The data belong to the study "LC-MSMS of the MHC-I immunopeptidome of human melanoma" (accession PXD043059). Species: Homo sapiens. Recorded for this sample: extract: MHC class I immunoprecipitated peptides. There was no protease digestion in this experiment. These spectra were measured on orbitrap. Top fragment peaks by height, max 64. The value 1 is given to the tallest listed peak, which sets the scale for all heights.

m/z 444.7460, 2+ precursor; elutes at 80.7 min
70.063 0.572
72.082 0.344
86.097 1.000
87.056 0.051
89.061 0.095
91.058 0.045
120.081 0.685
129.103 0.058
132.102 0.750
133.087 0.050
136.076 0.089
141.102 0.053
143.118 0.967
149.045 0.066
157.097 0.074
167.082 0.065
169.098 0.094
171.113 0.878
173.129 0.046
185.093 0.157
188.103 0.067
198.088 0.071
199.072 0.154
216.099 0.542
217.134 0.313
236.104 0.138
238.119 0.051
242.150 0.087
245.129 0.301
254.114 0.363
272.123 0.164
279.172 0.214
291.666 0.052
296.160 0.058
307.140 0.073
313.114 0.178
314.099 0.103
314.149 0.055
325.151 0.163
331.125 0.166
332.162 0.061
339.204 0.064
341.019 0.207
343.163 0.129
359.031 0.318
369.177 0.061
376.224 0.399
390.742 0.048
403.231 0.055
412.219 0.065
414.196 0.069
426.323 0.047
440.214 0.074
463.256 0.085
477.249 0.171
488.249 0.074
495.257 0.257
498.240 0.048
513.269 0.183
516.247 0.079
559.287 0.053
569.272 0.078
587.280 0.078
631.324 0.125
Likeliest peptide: AVAPSSPFL (99%)
Explained intensity: 64%
Precursor neutral mass: 887.477 Da
Matched peaks: y1 (132.102), y2 (279.172), y3 (376.224), y4 (463.256), b2 (171.113), b3 (242.150), b4 (339.204), b6 (513.269), b6-H2O (495.257), a2 (143.118), internal AP-CO (141.102), internal PS-CO (157.097), internal PS-H2O (167.082), internal AP (169.098), internal PS (185.093), internal PF-CO (217.134), internal PF (245.129), internal PSS-H2O (254.114), internal PSS (272.123), internal SPF-H2O (314.149), internal SPF (332.162), internal APSS (343.163), internal PSSP (369.177), internal PSSPF (516.247), immonium V (72.082), immonium L/I (86.097), immonium F (120.081)